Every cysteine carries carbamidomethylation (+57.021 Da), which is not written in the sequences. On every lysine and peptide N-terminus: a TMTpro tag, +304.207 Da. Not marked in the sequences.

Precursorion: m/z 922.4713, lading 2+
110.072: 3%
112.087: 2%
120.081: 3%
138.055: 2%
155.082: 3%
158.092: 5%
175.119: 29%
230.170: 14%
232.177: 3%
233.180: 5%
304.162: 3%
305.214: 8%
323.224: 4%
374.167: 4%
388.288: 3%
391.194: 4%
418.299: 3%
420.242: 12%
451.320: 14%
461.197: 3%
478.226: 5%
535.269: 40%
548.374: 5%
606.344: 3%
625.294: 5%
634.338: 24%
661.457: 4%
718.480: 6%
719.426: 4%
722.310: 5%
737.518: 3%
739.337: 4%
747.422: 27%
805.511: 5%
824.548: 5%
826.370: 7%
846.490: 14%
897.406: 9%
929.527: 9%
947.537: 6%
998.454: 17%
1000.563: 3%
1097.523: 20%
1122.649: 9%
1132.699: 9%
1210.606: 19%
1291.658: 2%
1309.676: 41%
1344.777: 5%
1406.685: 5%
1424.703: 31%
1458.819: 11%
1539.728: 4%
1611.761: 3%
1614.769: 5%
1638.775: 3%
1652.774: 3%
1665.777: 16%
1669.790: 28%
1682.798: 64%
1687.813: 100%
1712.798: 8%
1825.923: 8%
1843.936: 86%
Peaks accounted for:
- y1 +R, 175.119
- y2 +E, 304.162
- y3 +S, 391.194
- y4 +S, 478.226
- y5 +F, 625.294
- y6 +N, 739.337
- y7 +S, 826.370
- y8 +A, 897.406
- y9 +T, 998.454
- y10 +V, 1097.523
- y11 +I, 1210.606
- y12 +V, 1309.676
- y13 +D, 1424.703
- b1 +D, 420.242
- b2 +D, 535.269
- b3 +V, 634.338
- b4 +I, 747.422
- b5 +V, 846.490
- b6 +T, 947.537
- y1-NH3, 158.092
- y3-NH3, 374.167
- y4-NH3, 461.197
- y6-NH3, 722.310
- y12-H2O, 1291.658
- y13-H2O, 1406.685
- b6-H2O, 929.527
- b7-H2O, 1000.563
- a3, 606.344
- a4, 719.426
- p, 1843.936
- imm. R-NH3, 112.087
- imm. F, 120.081
- cleaved tag, 305.214
Top hit: DDVIVTASNFSSER (secure, 99%)
Mods: only the fixed ones; Molecular formula: C72[13C]7H127N19[15N]2O29; Theoretical neutral mass: 1842.9284 Da; Matched intensity: 56%; Bonds covered: 13 of 13; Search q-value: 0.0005; Protein's organism: Homo sapiens

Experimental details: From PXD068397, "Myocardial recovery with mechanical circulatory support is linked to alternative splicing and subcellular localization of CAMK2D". The sample analysed here came from Homo sapiens. Protein cleavage by trypsin. Instrument: Q Exactive HF-X. These are deconvoluted peaks, so an ion of higher charge, the precursor included, can appear at its 1+ m/z.